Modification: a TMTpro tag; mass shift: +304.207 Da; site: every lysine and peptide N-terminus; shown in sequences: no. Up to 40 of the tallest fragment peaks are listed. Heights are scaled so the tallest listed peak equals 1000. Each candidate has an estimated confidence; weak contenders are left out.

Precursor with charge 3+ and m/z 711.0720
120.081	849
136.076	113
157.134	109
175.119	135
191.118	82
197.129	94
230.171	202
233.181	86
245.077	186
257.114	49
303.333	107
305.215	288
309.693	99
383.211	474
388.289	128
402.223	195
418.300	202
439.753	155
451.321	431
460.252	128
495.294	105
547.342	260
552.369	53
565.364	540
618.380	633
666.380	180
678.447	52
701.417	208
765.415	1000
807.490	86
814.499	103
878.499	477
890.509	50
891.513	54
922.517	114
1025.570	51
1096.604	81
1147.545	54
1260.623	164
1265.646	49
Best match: LEAM[+15.9949]LFAIDEINK
Probability correct: 99%
Matched intensity: 66%
Backbone bonds with an ion: 12 of 12
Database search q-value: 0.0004
Observed mass: 2130.194 Da
Residues whose order the peaks leave open: none
Peak identities:
m/z 120.081: immonium F
m/z 245.077: internal DE
m/z 305.215: intact tag
m/z 418.300: b1
m/z 451.321: y1
m/z 547.342: b2
m/z 565.364: y2
m/z 618.380: b3
m/z 678.447: y3
m/z 701.417: b4-CH4SO
m/z 765.415: b4
m/z 807.490: y4
m/z 814.499: b5-CH4SO
m/z 878.499: b5
m/z 922.517: y5
m/z 1025.570: b6
m/z 1096.604: b7

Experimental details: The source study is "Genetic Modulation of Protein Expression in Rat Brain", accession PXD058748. The sample was taken from Rattus norvegicus. Sample conditions: material: whole brain. Protease for the digest: trypsin. Instrument used: Orbitrap Fusion. Fragmentation used: HCD.